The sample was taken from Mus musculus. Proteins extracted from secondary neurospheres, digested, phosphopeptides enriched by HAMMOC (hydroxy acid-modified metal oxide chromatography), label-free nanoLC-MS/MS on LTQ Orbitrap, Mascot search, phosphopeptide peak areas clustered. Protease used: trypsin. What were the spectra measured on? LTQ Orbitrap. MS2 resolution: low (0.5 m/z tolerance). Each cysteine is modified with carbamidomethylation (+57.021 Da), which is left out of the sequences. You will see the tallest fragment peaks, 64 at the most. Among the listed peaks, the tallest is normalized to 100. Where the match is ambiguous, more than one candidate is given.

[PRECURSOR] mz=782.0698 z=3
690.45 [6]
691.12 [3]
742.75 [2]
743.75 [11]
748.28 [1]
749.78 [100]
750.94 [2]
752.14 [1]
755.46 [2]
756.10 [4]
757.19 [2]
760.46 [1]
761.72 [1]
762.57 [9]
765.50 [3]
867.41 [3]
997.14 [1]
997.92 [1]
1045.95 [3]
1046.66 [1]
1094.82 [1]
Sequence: RPPAPAHAS(ph)PIRAPEVEELAR - highly likely
Calculated monoisotopic mass: 2343.1849 Da
Mass error: +1.1 ppm
Matched intensity: 69%
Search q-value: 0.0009
Source protein: Nestin (Nes, Q6P5H2)
Position in protein: 161-181
Species: Mus musculus
Measured neutral mass: 2343.188 Da
Order not shown by the fragments: R1-S9, P10-R21
Peak assignments: [(690.45, "y12²⁺"), (867.41, "b9-H3PO4"), (749.78, "parent-H3PO4³⁺")]